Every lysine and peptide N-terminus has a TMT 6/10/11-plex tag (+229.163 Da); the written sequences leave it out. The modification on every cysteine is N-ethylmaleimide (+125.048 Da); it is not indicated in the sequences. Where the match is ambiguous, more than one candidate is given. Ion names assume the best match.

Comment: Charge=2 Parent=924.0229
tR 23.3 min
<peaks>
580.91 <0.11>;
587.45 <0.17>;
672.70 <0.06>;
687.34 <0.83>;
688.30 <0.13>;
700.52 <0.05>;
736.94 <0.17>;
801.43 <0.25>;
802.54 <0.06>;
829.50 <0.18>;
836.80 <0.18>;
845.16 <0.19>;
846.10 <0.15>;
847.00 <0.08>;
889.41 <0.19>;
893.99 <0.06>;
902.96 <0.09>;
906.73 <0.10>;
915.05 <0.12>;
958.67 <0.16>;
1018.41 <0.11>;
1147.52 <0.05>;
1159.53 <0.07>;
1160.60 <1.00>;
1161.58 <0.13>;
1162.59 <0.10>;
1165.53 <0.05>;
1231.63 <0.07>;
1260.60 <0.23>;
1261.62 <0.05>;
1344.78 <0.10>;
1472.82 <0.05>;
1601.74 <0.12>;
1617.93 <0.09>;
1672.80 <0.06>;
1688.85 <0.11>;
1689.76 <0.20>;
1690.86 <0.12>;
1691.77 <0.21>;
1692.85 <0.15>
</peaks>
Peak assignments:
1160.60: b6
687.34: y6
801.43: a3 or b10^2+
1260.60: y11
889.41: y8
829.50: b3
587.45: b1
736.94: b9^2+
958.67: b4
688.30: y6 isotope
1161.58: b6 isotope
915.05: precursor-18^2+
1601.74: b10
1018.41: y9
580.91: b6^2+
1344.78: b8
1231.63: b7
1672.80: b11
700.52: b2
1147.52: y10
1472.82: b9
1261.62: y11 isotope
Peptide: KLEESDALQEAR (almost certain)
Mods: only the fixed ones
Chemical formula: C73[13C]8H137N19[15N]2O27
Intensity explained: 68%
Bonds covered: 10 of 11
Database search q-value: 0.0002
Stretches of unproven order: S5-D6

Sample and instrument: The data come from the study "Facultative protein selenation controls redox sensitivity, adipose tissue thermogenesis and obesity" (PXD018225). Sample: Mus musculus. The digestion used trypsin. Acquired on LTQ Orbitrap Velos with CID. The fragment scans are low resolution (about ±0.5 m/z).